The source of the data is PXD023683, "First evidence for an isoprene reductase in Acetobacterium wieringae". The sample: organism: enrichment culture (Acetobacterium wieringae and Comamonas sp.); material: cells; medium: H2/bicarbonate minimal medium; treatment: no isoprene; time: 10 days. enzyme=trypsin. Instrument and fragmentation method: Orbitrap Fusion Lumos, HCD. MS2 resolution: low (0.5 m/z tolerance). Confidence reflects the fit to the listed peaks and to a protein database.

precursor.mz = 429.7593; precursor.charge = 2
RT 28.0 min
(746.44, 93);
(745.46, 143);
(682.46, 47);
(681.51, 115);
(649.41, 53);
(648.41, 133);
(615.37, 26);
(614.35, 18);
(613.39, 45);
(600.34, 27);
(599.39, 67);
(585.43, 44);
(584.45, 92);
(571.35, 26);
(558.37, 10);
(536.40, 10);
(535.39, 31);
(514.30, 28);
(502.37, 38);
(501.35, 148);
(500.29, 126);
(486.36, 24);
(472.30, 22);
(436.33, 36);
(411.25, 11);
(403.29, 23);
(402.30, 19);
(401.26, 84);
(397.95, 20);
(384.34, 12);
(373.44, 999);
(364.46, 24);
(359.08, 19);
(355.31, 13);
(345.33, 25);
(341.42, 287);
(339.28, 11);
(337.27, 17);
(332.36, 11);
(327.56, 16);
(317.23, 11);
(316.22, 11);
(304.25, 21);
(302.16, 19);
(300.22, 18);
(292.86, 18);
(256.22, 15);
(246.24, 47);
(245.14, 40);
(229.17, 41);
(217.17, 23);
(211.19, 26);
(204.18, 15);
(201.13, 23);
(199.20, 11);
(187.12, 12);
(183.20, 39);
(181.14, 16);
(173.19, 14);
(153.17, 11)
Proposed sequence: LPM(ox)GVVVK (fair, 75%); MIKLEPK (speculative, 20%)
The evidence is split between these peptides.
Neutral mass: 857.504 Da
Explained peaks (best match): 183.20 -> a(2), 211.19 -> b(2), 229.17 -> y(2)-NH3, 246.24 -> y(2), 345.33 -> y(3), 373.44 -> y(7)++, 501.35 -> y(5), 502.37 -> y(5) iso1, 514.30 -> b(5), 613.39 -> b(6), 614.35 -> b(6) iso1, 648.41 -> y(6), 649.41 -> y(6) iso1, 745.46 -> y(7)